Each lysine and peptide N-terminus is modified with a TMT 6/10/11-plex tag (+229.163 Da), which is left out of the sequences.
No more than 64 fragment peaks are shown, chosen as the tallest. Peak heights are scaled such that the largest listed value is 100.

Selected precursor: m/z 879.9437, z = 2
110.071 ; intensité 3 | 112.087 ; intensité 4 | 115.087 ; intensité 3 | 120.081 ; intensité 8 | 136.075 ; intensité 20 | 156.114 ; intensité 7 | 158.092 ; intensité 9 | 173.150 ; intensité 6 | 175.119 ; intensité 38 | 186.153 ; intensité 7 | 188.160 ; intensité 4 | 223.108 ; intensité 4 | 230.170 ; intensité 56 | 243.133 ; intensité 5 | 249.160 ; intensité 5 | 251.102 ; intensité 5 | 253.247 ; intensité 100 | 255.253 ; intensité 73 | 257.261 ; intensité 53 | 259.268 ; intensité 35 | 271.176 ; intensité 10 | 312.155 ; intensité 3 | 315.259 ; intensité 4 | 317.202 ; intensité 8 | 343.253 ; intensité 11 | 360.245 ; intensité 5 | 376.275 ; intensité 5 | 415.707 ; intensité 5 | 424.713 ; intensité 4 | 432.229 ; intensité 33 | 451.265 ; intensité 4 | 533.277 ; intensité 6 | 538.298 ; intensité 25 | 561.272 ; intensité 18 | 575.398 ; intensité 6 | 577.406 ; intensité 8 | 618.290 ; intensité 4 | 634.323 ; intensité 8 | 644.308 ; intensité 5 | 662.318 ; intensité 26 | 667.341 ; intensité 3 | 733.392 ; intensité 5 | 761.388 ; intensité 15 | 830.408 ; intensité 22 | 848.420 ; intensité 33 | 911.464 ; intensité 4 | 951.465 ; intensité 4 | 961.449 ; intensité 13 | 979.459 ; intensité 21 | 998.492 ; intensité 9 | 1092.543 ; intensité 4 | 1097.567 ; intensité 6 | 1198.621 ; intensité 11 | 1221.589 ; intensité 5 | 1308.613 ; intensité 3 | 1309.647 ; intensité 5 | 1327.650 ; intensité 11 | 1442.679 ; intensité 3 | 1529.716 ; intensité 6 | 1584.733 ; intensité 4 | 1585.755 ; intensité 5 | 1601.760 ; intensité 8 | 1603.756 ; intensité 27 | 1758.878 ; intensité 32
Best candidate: SDETVSMIESYLR
Certainty: 0.99
Mods: only the fixed ones; Monoisotopic mass: 1757.8709 Da; Error: +1.1 ppm; Matched intensity: 55%; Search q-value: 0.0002; Protein match: Aconitate hydratase (KIW84_024425, A0A9D4YK54); Protein positions: 331-343; Species: Pisum sativum; Residues the ladder does not order: Y11-L12
Peak labels:
y1 175.119
y3 451.265
y4 538.298
y5 667.341
y7 911.464
y8 998.492
y9 1097.567
y10 1198.621
y11 1327.650
y12 1442.679
b1 317.202
b2 432.229
b3 561.272
b4 662.318
b5 761.388
b6 848.420
b7 979.459
b8 1092.543
b9 1221.589
b10 1308.613
y1-NH3 158.092
y2-NH3 271.176
y11-H2O 1309.647
b4-H2O 644.308
b6-H2O 830.408
b7-H2O 961.449
a3 533.277
a4 634.323
a5 733.392
a7 951.465
precursor 1758.878
int SY-CO 223.108
int IE 243.133
int SY 251.102
imm(R-NH3) 112.087
imm(Y) 136.075
whole tag 230.170

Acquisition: This sample is of Lathyrus oleraceus subsp. oleraceus origin. Recorded for this sample: material: seed protein isolate. The proteins were cleaved with trypsin. The peptides were measured on Q Exactive.